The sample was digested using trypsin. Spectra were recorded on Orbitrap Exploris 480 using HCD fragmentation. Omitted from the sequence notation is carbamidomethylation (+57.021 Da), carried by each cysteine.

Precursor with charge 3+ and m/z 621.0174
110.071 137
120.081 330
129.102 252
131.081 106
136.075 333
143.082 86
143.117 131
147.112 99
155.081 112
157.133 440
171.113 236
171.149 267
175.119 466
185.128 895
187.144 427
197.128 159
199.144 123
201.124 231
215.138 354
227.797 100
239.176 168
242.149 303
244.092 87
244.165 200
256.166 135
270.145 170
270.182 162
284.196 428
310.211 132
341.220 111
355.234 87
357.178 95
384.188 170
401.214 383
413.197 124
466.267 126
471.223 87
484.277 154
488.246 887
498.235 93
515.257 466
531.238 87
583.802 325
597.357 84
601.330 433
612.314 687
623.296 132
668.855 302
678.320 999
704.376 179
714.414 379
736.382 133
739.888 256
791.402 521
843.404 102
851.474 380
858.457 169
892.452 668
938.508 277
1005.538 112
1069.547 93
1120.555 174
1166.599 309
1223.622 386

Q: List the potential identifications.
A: LAVVAALGPMSHLLPSER (0.98)

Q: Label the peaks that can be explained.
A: 175.12 [y1], 488.25 [y4], 601.33 [y5], 714.41 [y6], 851.47 [y7], 938.51 [y8], 1069.55 [y9], 1166.60 [y10], 583.80 [y10²⁺], 1223.62 [y11], 612.31 [y11²⁺], 668.86 [y12²⁺], 704.38 [y13²⁺], 739.89 [y14²⁺], 185.13 [b2], 284.20 [b3], 471.22 [y4-NH3], 157.13 [a2], 143.08 [AA internal], 143.12 [AV-CO internal], 155.08 [GP internal], 171.11 [AV internal], 171.15 [VV-CO internal], 199.14 [VV internal], 242.15 [VAA internal], 256.17 [AAL internal], 270.18 [AVV internal], 341.22 [AVVA internal], 355.23 [VAAL internal], 110.07 [immonium H]
Likely also present: ITISSLQDLTLYNPER, 3+, precursor 621.67. Ions: 215.14 [b2], 401.21 [y3], 515.26 [y4], 678.32 [y5], 791.40 [y6], 858.46 [b8], 892.45 [y7], 1005.54 [y8]